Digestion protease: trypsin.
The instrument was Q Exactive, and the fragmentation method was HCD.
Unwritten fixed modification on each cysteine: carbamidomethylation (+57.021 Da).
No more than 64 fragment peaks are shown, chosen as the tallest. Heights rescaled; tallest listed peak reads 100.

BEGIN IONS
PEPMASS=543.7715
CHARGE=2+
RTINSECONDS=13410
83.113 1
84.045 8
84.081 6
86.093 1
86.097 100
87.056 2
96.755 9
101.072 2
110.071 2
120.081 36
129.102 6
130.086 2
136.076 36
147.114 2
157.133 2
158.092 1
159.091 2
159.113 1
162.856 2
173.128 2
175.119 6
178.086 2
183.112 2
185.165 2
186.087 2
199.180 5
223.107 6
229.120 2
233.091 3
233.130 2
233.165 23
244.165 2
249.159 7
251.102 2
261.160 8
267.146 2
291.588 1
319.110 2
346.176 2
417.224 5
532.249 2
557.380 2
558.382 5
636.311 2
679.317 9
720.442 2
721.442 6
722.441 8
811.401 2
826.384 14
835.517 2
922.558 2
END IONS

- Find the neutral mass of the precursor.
  Computed: 1085.528 Da. Method: (m/z − 1.00728) × 2.

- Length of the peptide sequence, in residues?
  The peptide is 8 residues long.

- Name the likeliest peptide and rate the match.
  {"IFFFDNQR": "near certain, 99%"}

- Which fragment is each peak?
  imm(Q-NH3) 84.045, imm(L/I) 86.097, imm(N) 87.056, imm(Q) 101.072, imm(F) 120.081, y1-NH3+ 158.092, y1+ 175.119, a2+ 233.165, b2+ 261.160, y3+ 417.224, y4+ 532.249, y5+ 679.317, y6+ 826.384

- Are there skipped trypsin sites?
  Zero missed sites.

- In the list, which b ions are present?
  b2.